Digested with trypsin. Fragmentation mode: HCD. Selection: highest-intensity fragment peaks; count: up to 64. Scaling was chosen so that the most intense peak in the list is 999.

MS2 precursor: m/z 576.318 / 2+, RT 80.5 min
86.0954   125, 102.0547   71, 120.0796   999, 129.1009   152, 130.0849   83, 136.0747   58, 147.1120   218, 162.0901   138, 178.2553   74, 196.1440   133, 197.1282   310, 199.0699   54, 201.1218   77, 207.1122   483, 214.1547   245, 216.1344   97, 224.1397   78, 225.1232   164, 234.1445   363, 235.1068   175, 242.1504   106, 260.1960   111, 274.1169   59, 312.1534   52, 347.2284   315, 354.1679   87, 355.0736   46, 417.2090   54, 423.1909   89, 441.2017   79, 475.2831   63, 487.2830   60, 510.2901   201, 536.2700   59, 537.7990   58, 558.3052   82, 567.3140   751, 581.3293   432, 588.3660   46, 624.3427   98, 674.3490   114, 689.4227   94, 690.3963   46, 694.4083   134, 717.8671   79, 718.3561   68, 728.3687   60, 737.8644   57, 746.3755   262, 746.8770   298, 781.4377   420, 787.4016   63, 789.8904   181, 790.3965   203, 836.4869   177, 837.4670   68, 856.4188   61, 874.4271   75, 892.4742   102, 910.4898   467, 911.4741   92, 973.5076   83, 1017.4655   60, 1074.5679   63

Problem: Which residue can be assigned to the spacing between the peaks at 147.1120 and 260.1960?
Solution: Gap: 113.0840 | Match: leucine or isoleucine (L/I) | Residue mass: 113.0841

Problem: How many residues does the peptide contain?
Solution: Number of residues: 10.

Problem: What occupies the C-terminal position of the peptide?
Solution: The residue is lysine (K).

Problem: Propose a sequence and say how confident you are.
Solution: QLESIAYSLK
Conf.: 99%
Not ruled out: none

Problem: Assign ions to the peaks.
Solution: y1 at 147.1120, y2 at 260.1960, y3 at 347.2284, y4 at 510.2901, y5 at 581.3293, y6 at 694.4083, y7 at 781.4377, y8 at 910.4898, b2 at 242.1504, y1-H2O at 129.1009, y1-NH3 at 130.0849, y8-H2O at 892.4742, b2-H2O at 224.1397, b2-NH3 at 225.1232, b3-NH3 at 354.1679, b4-NH3 at 441.2017, b6-H2O at 624.3427, b7-H2O at 787.4016, b8-H2O at 874.4271, a2 at 214.1547, parent-H2O++ at 567.3140, internal SI at 201.1218, internal AY-CO at 207.1122, internal AY at 235.1068, immonium L/I at 86.0954, immonium E at 102.0547, immonium Y at 136.0747

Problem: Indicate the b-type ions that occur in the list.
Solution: b2.

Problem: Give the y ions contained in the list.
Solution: y1, y2, y3, y4, y5, y6, y7 and y8.

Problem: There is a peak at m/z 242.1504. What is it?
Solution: Ion: b2. m/z: 242.1504. Corresponds to the first 2 residues (QL), charge 1+.

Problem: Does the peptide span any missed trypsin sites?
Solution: Count: 0.